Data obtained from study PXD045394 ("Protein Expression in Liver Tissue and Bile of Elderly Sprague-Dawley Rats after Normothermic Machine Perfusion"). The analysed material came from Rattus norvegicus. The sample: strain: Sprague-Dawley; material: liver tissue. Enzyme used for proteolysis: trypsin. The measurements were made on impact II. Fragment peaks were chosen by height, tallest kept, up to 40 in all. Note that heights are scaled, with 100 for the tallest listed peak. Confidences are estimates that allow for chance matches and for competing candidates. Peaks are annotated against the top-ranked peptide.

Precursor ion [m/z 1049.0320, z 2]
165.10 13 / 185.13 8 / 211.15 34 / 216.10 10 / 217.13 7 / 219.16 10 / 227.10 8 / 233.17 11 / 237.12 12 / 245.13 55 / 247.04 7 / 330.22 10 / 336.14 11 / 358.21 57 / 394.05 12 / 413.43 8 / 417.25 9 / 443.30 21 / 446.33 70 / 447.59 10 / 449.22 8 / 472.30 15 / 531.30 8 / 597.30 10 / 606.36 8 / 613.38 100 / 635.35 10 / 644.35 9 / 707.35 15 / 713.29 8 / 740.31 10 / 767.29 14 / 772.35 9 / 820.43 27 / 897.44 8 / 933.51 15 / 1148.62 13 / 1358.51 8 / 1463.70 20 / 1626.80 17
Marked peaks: 211.15 [b2] | 330.22 [a3] | 358.21 [b3] | 531.30 [y9^2] | 707.35 [y6] | 820.43 [b7] | 933.51 [y8] | 1148.62 [y10] | 1463.70 [y13] | 1626.80 [y14]
Best hit: LPFIYGEESQIISTMVNR
P(correct): 99%
Modified residues: none
Molecular formula: C94H149N23O29S
Calculated monoisotopic mass: 2096.0612 Da
Error: -5.6 ppm
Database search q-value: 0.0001
Protein match: NADPH-dependent 3-keto-steroid reductase Hsd3b5 (Hsd3b5, P27364)
Location: 187-204
Order not shown by the fragments: L1-P2, G6-E7, S13-R18